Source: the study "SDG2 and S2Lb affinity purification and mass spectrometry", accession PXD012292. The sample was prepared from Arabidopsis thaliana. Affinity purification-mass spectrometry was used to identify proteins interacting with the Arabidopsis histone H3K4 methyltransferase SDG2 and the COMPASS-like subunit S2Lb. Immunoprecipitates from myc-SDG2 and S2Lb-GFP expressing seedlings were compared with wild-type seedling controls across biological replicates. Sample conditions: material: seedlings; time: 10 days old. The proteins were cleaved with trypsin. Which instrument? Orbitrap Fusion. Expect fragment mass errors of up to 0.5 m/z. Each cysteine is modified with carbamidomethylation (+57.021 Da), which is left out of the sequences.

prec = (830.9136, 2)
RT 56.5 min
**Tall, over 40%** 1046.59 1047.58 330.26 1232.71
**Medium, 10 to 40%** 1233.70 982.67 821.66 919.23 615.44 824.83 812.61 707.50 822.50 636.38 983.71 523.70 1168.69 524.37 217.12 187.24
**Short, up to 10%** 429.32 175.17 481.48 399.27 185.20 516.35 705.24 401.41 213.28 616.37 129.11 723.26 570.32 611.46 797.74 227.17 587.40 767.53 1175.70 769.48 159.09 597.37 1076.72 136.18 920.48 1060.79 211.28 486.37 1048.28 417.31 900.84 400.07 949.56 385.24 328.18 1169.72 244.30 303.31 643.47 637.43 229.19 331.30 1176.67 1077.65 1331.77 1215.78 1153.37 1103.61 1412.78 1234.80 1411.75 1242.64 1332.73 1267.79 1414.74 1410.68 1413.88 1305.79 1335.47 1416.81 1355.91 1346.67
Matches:
1) TDLVGEPELASVM(ox)QR 0.99
Modified residues: oxidation on M13
Molecular formula: C69H117N19O26S
Observed mass: 1659.813 Da
Order taken from the database: T1-D2, E8-L9, S11-M13
Peak annotations: y1 at 175.17; b2 at 217.12; y2 at 303.31; b3 at 330.26; a4 at 401.41; b4 at 429.32; b5 at 486.37; y9^2 at 523.70; a6 at 587.40; b6-18 at 597.37; b6 at 615.44; b6 M+1 at 616.37; y5 at 636.38; y5 M+1 at 637.43; y6 at 707.50; y8 at 949.56; y9 at 1046.59; y9 M+1 at 1047.58; y10 at 1175.70; y10 M+1 at 1176.67; y11 at 1232.71; y11 M+1 at 1233.70; y12 at 1331.77; y12 M+1 at 1332.73